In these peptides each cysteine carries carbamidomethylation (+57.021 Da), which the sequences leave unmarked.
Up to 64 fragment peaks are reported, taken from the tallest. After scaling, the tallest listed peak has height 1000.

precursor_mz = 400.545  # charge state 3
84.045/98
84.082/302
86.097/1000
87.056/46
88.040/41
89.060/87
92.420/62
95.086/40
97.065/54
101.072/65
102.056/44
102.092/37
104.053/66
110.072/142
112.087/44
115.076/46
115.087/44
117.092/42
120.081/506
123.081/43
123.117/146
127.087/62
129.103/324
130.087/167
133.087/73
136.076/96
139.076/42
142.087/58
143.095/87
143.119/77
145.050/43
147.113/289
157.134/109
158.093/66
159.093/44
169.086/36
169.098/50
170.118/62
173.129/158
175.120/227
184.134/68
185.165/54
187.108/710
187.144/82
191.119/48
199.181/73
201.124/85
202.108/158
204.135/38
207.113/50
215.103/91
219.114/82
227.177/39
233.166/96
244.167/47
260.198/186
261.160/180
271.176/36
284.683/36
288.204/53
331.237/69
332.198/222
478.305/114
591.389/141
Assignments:
mz,ion
147.113,y1+ +K
260.198,y2+ +L
204.135,y3++ +F
478.305,y4+ +A
201.124,b2+ +TV
129.103,y1-H2O+
130.087,y1-NH3+
173.129,a2+
332.198,int. AFL
84.082,Imm-K-NH3
86.097,Imm-L/I
88.040,Imm-D
104.053,Imm-M
120.081,Imm-F
Call: TVMGDFAAFLK - confident
Calculated mass: 1198.6056 Da; Intensity explained: 45%; Cleavages seen: 5 of 10; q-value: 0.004; Source protein: Albumin (ALB, Q6WDN9); Location: 570-580; Species: Cavia porcellus; Observed mass: 1198.613 Da; Residues the ladder does not order: T1-V2, M3-A7

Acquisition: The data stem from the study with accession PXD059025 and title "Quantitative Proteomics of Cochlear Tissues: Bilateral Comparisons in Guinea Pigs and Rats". The study's record names Rattus norvegicus and Cavia porcellus. Recorded for this sample: run type: fraction series; material: cochlea (whole tissue); health: healthy; extract: SDS-PAGE in-gel trypsin digest; fraction: gel slice 4. Protease used: trypsin. Instrument: Q Exactive, HCD.